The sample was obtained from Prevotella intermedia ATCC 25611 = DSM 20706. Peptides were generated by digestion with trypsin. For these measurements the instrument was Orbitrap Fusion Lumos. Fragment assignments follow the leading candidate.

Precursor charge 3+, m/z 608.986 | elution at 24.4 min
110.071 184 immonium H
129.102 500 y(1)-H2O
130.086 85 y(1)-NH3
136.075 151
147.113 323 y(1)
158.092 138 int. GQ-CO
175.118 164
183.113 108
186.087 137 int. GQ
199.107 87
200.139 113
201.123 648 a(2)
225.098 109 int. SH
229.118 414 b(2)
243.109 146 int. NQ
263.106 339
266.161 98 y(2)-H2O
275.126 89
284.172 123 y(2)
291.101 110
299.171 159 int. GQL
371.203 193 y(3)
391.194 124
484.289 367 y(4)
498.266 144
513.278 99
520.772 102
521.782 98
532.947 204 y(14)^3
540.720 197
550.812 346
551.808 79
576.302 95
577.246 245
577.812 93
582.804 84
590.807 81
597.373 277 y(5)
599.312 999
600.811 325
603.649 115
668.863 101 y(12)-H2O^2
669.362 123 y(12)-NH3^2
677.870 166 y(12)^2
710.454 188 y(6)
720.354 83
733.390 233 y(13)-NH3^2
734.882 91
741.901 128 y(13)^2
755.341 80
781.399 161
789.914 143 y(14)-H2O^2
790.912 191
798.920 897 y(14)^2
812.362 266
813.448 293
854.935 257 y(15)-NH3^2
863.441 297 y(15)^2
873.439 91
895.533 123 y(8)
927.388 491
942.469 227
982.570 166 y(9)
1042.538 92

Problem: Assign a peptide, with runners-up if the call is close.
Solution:
1. VENQEDKSGQLILSHK (high)